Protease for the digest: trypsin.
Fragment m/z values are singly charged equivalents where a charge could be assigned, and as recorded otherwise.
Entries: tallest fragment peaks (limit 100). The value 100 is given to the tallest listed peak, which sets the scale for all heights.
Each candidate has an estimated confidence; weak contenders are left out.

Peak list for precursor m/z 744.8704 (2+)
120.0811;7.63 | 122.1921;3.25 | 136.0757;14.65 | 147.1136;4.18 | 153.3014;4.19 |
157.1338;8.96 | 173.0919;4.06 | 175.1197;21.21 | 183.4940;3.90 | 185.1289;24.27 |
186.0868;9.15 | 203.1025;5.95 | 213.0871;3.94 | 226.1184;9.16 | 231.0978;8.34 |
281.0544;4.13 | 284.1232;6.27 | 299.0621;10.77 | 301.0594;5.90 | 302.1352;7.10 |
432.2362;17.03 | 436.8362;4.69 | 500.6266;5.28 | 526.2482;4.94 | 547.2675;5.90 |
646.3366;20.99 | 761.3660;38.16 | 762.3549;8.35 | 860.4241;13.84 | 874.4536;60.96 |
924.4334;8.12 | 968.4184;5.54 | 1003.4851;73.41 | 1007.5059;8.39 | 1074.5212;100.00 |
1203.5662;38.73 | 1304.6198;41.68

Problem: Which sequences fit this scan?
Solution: {"LATEAELDVDAWR": "99%"}

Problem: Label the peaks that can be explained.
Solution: 175.1197 -> y1 +R, 432.2362 -> y3 +AW, 547.2675 -> y4 +D, 646.3366 -> y5 +V, 761.3660 -> y6 +D, 874.4536 -> y7 +L, 1003.4851 -> y8 +E, 1074.5212 -> y9 +A, 1203.5662 -> y10 +E, 1304.6198 -> y11 +T, 185.1289 -> b2 +LA, 157.1338 -> a2, 173.0919 -> AT internal, 203.1025 -> TE-CO internal, 213.0871 -> TE-H2O internal, 231.0978 -> TE internal, 284.1232 -> ATE-H2O internal, 302.1352 -> ATE internal